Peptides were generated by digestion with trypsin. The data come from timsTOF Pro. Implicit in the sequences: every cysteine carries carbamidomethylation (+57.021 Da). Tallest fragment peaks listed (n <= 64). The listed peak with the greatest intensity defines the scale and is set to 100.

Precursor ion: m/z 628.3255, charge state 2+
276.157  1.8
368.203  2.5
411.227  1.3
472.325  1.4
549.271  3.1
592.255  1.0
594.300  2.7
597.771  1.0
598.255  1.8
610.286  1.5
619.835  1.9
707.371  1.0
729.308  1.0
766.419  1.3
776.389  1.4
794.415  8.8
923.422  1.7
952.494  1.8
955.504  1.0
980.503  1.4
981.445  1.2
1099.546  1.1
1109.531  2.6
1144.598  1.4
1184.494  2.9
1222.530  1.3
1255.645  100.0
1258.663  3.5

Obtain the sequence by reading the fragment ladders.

A precursor at m/z 628.3255 with charge 2+ means a neutral mass of 1254.636 Da.

y series, read from the C-terminus, starting from water plus a proton (19.018):
y2 276.157: +257.139 = a gap (could be E + K, or R + T, in either order)
y4 549.271: +273.114 = a gap (could be C(+57.02) + L/I, or S + W, in either order)
y ion 1099.546: +550.275 = a gap of unknown composition
Going from the last y ion to the whole peptide (MH+): 156.10 = R

b series, reading in from the N-terminus, initial value a proton (1.007):
b ion 368.203: +367.196 = a gap of unknown composition
b ion 594.300: +226.097 = a gap (could be E + P, in either order)
b ion 707.371: +113.071 = L/I
b ion 794.415: +87.044 = S
b ion 980.503: +186.088 = W
b ion 1109.531: +129.028 = E
From the last b ion up to MH+ less water: 128.10 = K

Joining the ladders at b 368.203 and y 1099.546: 211.10 = a gap (could be N + P, in either order)

So far the sequence reads R[211.10][226.097]LSWEK, with masses in place of the unread parts. L = Leu or Ile.

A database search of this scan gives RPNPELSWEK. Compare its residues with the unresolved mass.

211.10 Da is PN, whose residues add up to 211.096.
226.097 Da is PE, whose residues add up to 226.095.
Total: 1254.636 Da calculated, 1254.636 Da from the precursor.

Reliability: 99%
Fragment assignments:
276.157 → y2+
368.203 → b3+
549.271 → y4+
594.300 → b5+
707.371 → b6+
766.419 → a7+
794.415 → b7+
980.503 → b8+
1099.546 → y9+
1109.531 → b9+
1255.645 → parent+